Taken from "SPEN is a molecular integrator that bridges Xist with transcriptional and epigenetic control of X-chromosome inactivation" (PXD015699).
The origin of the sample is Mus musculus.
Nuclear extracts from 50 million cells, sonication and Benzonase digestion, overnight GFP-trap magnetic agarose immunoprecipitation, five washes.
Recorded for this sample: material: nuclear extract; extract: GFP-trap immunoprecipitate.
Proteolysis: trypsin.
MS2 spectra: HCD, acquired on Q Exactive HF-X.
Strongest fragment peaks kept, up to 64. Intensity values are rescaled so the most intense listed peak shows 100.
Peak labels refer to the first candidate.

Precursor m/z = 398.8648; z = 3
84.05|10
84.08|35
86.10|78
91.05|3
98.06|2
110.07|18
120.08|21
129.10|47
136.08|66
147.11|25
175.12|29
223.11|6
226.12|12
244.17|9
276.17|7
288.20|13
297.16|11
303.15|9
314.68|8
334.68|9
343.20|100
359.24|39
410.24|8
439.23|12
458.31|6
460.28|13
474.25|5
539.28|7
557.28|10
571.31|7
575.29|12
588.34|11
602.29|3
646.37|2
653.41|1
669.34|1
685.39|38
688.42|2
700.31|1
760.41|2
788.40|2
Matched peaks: {"175.12": "y1", "439.23": "y3", "602.29": "y4", "276.17": "b2", "575.29": "b5-H2O", "84.05": "imm E-H2O", "84.08": "imm K-NH3", "120.08": "imm F", "136.08": "imm Y"}
Best hit: KFSETYYTR (prob. 98%)
Modifications: none
Monoisotopic mass: 1193.5717 Da
Error: +0.7 ppm
Backbone bonds with an ion: 4 of 8
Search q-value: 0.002
From protein: Zinc finger MYM-type protein 5 (Zmym5, Q3U2E2)
Location: 523-531
Organism: Mus musculus
Observed mass: 1193.573 Da